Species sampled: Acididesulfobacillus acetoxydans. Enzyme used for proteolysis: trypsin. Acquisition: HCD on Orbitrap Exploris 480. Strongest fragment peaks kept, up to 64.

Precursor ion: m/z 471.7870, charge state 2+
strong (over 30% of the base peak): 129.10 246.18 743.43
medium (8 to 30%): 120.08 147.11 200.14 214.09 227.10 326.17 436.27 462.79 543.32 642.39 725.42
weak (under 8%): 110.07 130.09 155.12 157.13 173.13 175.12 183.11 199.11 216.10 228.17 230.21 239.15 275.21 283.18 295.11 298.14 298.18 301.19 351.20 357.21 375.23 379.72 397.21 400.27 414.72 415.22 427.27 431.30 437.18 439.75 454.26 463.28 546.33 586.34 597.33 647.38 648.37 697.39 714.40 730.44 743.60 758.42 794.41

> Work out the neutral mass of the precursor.
Using (m/z − 1.00728) × 2, the mass is 941.559 Da.

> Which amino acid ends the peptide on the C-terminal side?
Lysine, symbol K.

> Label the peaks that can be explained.
ion	m/z
y1+ +K	147.11
y2+ +V	246.18
y3+ +E	375.23
y5+ +AP	543.32
y6+ +V	642.39
y7+ +T	743.43
y8++ +K	436.27
b2+ +AK	200.14
b3+ +T	301.19
b7+	697.39
y1-H2O+	129.10
y1-NH3+	130.09
y2-H2O+	228.17
y3-H2O+	357.21
y7-H2O+	725.42
b2-NH3+	183.11
b3-H2O+	283.18
b5-NH3+	454.26
precursor-H2O++	462.79
int. PE-CO	199.11
int. PE	227.10
int. APE	298.14
int. PEV	326.17
int. VAPE	397.21

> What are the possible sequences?
#1 AKTVAPEVK, probability 99%

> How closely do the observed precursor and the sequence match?
Using the theoretical m/z of 471.7846, one obtains an error of +5.2 ppm.

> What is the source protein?
Uncharacterized protein (DEACI_2526, A0A8S0XC10), residues 40 to 48.

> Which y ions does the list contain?
y1, y2, y3, y5, y6, y7 and y8.

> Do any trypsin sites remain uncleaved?
missed=1; after K2.